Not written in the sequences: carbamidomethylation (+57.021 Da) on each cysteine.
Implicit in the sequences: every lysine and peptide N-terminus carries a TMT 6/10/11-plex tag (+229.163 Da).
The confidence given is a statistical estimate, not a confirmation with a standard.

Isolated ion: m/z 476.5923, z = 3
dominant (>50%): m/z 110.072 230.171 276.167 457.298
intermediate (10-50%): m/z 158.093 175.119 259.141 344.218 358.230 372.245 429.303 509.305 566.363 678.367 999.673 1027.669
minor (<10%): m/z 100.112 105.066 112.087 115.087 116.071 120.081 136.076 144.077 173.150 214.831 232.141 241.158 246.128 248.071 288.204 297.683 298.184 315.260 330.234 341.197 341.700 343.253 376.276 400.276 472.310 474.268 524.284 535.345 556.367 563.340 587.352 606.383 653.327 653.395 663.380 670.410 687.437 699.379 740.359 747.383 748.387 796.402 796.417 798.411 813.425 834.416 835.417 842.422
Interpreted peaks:
ion	m/z
y1 +R	175.119
y2 +L	288.204
y4 +EG	474.268
y5 +L	587.352
y6 +C	747.383
y7 +S	834.416
b1 +Q	358.230
b2 +V	457.298
b3++ +H	297.683
b4++ +S	341.197
y1-NH3	158.093
b4-H2O	663.380
a1	330.234
a2	429.303
a3	566.363
SC internal	248.071
H immonium	110.072
R-NH3 immonium	112.087
intact tag	230.171
ID: QVHSCLEGLR 99%
Elemental formula: C57[13C]4H103N18[15N]O18S
Bond coverage: 8 of 9
Protein match: Mitochondrial potassium channel (CCDC51, Q96ER9)

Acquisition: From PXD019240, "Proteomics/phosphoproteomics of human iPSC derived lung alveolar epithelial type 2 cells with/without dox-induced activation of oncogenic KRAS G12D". The sample was taken from Homo sapiens. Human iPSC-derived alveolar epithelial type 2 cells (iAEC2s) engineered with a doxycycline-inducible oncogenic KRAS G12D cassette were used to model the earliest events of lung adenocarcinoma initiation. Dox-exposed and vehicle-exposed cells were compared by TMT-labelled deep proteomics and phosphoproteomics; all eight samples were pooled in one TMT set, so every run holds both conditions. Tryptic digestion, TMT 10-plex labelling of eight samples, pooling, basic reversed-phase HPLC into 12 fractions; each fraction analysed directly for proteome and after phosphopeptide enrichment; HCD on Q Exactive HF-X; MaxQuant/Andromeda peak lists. Conditions of this sample: strain: iPSC line with NKX2-1 GFP and SFTPC tdTomato reporters; material: iPSC-derived alveolar epithelial type 2 cells; genotype: doxycycline-inducible KRAS G12D in AAVS1; extract: whole proteome; tmt mix: doxycycline vs vehicle. Digestion enzyme: trypsin. The measurements were made on Q Exactive HF-X. The peak lists were processed by MaxQuant, which moves fragments of known charge to their 1+ m/z.